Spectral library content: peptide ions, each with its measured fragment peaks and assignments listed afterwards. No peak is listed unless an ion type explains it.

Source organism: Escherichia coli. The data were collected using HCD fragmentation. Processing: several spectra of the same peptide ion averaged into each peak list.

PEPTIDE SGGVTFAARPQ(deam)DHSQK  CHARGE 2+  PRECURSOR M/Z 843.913
129.102/255 (y1-H2O+)
147.112/146 (y1+)
202.082/282 (b3+)
216.098/87 (internal SQ)
257.160/172 (y2-H2O+)
258.145/258 (y2-NH3+)
273.156/356 (a4+)
275.171/218 (y2+)
301.151/163 (b4+)
362.204/518 (y3+)
384.188/91 (b5-H2O+)
402.198/100 (b5+)
481.252/139 (y4-H2O+)
499.263/800 (y4+)
614.288/112 (y5+)
663.319/104 (b13++)
693.842/119 (y12++)
697.828/106 (b14-H2O++)
706.833/185 (b14++)
761.856/165 (b15-H2O++)
770.862/273 (b15++)
771.880/54 (y14++)
834.910/721 (prec-H2O++)
840.388/222 (y7+)
847.443/344 (b9+)
1067.527/153 (y9+)
1073.537/158 (b11+)
1138.562/203 (y10+)
1188.566/999 (b12+)
1285.629/183 (y11+)
1325.628/346 (b13+)
1386.673/227 (y12+)
1412.653/181 (b14+)
Reliability: 0.99